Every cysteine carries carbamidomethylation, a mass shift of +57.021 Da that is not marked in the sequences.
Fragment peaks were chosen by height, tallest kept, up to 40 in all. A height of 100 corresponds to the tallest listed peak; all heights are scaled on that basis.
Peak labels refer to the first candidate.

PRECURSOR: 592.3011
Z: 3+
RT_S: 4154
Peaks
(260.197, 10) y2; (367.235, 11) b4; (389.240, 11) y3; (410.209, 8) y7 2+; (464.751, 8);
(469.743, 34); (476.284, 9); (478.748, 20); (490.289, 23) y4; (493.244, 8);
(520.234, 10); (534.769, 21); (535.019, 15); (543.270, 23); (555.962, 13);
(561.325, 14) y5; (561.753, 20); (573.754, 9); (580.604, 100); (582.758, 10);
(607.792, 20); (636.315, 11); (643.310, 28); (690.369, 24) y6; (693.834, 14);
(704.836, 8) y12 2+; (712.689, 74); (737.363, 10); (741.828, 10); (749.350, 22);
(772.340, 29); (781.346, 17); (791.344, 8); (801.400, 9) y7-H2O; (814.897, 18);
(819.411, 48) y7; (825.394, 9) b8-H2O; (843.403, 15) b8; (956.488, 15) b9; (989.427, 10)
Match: PGVLTQCSLEEATELK, 99%
Modified residues: only the fixed ones | Error: -0.2 ppm | Share of listed intensity explained: 26% | Cleavages seen: 8 of 15 | Precursor neutral mass: 1773.881 Da | Stretches of unproven order: P1-L4, T5-S8, L15-K16

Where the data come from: The biological material was derived from Salmonella enterica subsp. enterica serovar Typhimurium str. LT2. Conditions of this sample: strain: LT2; treatment: DSSO cross-linker. The digestion used trypsin. These are CID spectra acquired on Orbitrap Fusion Lumos.